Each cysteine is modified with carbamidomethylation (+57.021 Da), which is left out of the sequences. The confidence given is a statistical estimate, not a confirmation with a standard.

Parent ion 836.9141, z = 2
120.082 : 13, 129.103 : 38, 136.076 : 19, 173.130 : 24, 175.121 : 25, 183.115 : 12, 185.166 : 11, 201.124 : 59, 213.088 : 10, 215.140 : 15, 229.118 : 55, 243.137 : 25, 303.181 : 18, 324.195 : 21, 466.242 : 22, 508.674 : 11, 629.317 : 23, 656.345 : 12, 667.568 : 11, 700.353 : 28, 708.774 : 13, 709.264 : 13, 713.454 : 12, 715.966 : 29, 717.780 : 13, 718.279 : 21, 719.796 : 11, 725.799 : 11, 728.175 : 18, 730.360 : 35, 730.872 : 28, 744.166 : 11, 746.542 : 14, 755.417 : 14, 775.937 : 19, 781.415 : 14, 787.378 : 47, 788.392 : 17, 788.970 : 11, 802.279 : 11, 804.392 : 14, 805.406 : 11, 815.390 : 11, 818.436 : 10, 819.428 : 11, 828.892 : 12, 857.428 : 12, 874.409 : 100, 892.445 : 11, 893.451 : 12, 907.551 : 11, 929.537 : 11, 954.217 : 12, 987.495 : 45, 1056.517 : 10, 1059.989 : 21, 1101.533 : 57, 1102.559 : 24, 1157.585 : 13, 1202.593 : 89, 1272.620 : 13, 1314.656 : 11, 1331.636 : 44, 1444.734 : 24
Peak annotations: y1 at 175.12, y3 at 303.18, y4 at 466.24, y5 at 629.32, y6 at 700.35, y7 at 787.38, y8 at 874.41, y9 at 987.50, y10 at 1101.53, y11 at 1202.59, y12 at 1331.64, y13 at 1444.73, b2 at 229.12, b3-H2O at 324.20, b7-H2O at 781.42, a2 at 201.12, int. LE-CO at 215.14, int. LE at 243.14, immonium Y at 136.08
Match: EVLETNLSSAYYGAR
Assignment confidence: secure, 99%
Modified residues: none
Monoisotopic mass: 1671.8104 Da
Matched intensity: 52%
Order not shown by the fragments: E1-V2, G13-A14

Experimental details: Peptides were generated by digestion with trypsin. Fragmentation: HCD; instrument: LTQ Orbitrap Elite.